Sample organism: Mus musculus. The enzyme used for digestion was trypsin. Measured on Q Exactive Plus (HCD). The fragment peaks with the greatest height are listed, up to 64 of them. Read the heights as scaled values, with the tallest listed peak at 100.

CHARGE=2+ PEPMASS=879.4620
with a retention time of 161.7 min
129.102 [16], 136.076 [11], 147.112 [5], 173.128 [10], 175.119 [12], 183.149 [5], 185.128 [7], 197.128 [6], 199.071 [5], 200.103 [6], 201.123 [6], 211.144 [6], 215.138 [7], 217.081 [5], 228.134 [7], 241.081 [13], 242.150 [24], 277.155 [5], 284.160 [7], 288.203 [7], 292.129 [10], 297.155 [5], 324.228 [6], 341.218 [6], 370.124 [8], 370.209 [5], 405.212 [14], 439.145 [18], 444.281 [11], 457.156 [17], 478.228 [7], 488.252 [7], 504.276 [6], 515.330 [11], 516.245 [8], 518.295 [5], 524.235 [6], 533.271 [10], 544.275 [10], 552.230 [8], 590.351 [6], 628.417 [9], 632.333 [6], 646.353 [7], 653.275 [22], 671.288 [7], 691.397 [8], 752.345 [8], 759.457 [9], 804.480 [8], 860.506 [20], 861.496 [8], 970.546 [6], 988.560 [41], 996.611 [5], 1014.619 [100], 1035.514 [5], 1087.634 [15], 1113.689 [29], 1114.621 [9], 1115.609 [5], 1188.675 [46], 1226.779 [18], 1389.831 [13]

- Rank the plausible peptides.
  (pyro)-QEESITVQTMINILR [almost certain, 99%]

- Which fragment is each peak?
  175.12 = y1; 288.20 = y2; 515.33 = y4; 628.42 = y5; 759.46 = y6; 860.51 = y7; 988.56 = y8; 1087.63 = y9; 1188.68 = y10; 241.08 = b2; 370.12 = b3; 457.16 = b4; 671.29 = b6; 970.55 = y8-H2O; 439.15 = b4-H2O; 552.23 = b5-H2O; 653.28 = b6-H2O; 752.35 = b7-H2O; 341.22 = internal-INI

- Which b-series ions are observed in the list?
  b2, b3, b4 and b6.

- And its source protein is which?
  Secernin-1 (Scrn1, Q9CZC8), residues 245 to 259.